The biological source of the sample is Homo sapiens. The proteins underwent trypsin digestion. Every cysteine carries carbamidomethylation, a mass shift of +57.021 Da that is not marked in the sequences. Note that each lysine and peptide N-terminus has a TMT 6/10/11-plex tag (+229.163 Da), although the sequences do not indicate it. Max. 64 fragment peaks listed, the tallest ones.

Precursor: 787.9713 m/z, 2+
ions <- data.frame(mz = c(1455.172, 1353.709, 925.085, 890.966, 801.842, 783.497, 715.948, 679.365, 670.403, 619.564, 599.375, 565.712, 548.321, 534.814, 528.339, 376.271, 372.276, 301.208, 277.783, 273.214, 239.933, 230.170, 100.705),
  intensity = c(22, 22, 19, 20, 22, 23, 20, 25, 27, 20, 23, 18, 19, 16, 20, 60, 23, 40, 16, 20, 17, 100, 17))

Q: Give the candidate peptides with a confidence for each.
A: AVQAAILMGDK (high)

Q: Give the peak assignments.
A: {"y_1": 376.271, "y_3": 548.321, "y_4": 679.365, "b_1": 301.208, "b_3": 528.339, "b_4": 599.375, "b_5": 670.403, "b_6": 783.497, "a_1": 273.214, "a_2": 372.276, "cleaved tag": 230.170}

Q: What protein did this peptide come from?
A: Heat shock 70 kDa protein 1-like (HSPA1L, P34931), residues 376 to 386 (not unique: other genes encoding it, 1).

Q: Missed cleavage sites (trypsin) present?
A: None.

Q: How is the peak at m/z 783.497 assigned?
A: It is b_6 at m/z 783.497: the first 6 residues (AVQAAI), charge 1+.